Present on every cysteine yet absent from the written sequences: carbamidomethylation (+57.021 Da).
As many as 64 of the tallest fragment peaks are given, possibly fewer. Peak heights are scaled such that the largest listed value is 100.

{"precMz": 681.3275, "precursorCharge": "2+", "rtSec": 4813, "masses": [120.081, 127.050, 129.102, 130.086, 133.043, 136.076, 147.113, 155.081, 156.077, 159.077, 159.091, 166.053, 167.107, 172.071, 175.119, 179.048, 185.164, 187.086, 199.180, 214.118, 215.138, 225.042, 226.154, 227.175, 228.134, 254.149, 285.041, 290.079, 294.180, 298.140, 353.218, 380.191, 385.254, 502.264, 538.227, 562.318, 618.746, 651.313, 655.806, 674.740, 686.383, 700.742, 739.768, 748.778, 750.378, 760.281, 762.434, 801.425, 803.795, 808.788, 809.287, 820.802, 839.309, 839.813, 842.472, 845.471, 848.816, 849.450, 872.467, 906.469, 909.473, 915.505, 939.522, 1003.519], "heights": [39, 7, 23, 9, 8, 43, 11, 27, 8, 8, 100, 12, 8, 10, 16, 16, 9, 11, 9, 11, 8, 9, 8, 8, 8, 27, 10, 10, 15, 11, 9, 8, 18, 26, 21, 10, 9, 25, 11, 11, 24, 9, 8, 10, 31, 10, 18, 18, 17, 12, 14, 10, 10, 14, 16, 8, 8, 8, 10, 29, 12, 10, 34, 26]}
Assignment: GDWPGVVLSM[Oxidation]ER - confident
Modified residues: oxidation on M10
Elemental formula: C59H92N16O19S
Calculated mass: 1360.6445 Da
Error: -3.0 ppm
Backbone bonds with an ion: 7 of 11
Protein: Prolyl 3-hydroxylase 1 (P3H1, Q32P28)
Protein's organism: Homo sapiens
Neutral mass: 1360.640 Da
Stretches of unproven order: G1-W3, S9-E11
Matched peaks: 175.119 y_1, 538.227 y_4, 651.313 y_5, 750.378 y_6, 849.450 y_7, 906.469 y_8, 1003.519 y_9, 502.264 y_9 2+, 686.383 y_6-CH4SO, 842.472 y_8-CH4SO, 939.522 y_9-CH4SO, 254.149 internal PGV, 353.218 internal PGVV, 159.091 Imm-W

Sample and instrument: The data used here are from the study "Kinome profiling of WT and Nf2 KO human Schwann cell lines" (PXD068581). Sample species: Homo sapiens. Sample details: strain: hTERT ipn02.3 2lambda Schwann cell line; material: cultured Schwann cells; genotype: NF2 knockout; clone: NF2 knockout clone 3; medium: DMEM with 10% fetal bovine serum; extract: multiplexed kinase inhibitor bead (MIB) enrichment. For digestion, trypsin was used. MS instrument: Q Exactive HF | fragmentation: HCD.